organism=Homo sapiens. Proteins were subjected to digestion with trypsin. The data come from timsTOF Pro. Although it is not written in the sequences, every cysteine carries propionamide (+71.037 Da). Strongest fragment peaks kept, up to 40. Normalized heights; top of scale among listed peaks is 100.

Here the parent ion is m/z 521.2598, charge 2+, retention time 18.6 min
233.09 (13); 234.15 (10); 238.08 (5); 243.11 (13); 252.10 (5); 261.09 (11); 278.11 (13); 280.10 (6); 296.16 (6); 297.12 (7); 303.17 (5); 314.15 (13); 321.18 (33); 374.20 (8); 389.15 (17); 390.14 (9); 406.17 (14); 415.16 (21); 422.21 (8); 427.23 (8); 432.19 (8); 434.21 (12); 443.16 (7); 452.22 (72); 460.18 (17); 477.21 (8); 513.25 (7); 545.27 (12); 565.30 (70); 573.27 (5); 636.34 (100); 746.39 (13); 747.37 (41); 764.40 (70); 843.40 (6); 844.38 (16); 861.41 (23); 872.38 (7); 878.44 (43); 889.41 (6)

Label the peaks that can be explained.
234.15 y2 +SK, 321.18 y3 +S, 452.22 y4 +M, 565.30 y5 +I, 636.34 y6 +A, 764.40 y7 +Q, 878.44 y8 +N, 278.11 b2 +YN, 406.17 b3 +Q, 477.21 b4 +A, 303.17 y3-H2O, 434.21 y4-H2O, 746.39 y7-H2O, 747.37 y7-NH3, 861.41 y8-NH3, 261.09 b2-NH3, 389.15 b3-NH3, 460.18 b4-NH3, 573.27 b5-NH3, 243.11 int(NQ), 427.23 int(NQAI)

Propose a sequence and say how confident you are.
YNQAIMSSK
Confidence: 99%

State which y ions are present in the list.
y2, y3, y4, y5, y6, y7 and y8.

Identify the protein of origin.
Methylcrotonoyl-CoA carboxylase beta chain, mitochondrial (MCCC2, Q9HCC0), residues 196 to 204.

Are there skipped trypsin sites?
None were missed.